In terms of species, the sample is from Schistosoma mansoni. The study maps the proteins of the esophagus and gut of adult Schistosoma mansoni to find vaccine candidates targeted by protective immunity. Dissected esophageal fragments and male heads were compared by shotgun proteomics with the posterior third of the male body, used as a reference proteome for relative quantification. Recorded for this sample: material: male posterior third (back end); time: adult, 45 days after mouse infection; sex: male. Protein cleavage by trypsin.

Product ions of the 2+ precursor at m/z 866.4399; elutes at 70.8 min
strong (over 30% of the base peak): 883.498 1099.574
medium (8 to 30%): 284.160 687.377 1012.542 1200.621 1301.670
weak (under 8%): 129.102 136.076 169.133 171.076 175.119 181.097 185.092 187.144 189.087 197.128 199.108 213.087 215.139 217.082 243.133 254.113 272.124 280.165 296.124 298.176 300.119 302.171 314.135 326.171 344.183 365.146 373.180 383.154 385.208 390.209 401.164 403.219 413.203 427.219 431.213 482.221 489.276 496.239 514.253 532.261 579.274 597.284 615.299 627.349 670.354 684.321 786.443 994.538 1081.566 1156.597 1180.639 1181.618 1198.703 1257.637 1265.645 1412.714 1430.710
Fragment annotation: 175.119 -> y1 +R | 390.209 -> y4 +SGA | 489.276 -> y5 +V | 687.377 -> y7 +PT | 786.443 -> y8 +V | 883.498 -> y9 +P | 1012.542 -> y10 +E | 1099.574 -> y11 +S | 1200.621 -> y12 +T | 1301.670 -> y13 +T | 1430.710 -> y14 +E | 189.087 -> b2 +ST | 302.171 -> b3 +L | 431.213 -> b4 +E | 532.261 -> b5 +T | 373.180 -> y4-NH3 | 670.354 -> y7-NH3 | 994.538 -> y10-H2O | 1081.566 -> y11-H2O | 171.076 -> b2-H2O | 284.160 -> b3-H2O | 413.203 -> b4-H2O | 514.253 -> b5-H2O | 615.299 -> b6-H2O | 403.219 -> a4 | 169.133 -> internal PV-CO | 181.097 -> internal PT-H2O | 187.144 -> internal TL-CO | 197.128 -> internal PV | 199.108 -> internal PT | 215.139 -> internal TL | 217.082 -> internal SE | 243.133 -> internal LE | 280.165 -> internal VPT-H2O | 296.124 -> internal SEP-H2O | 298.176 -> internal VPT | 314.135 -> internal SEP | 326.171 -> internal EPV | 344.183 -> internal TLE | 385.208 -> internal PTVS
Sequence: STLETTSEPVPTVSGAR
Confidence: 0.99
Alternative assignments: none
Mods: none | Elemental formula: C72H122N20O29 | Precursor error: -2.0 ppm | Matched intensity: 88% | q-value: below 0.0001 | Observed mass: 1730.865 Da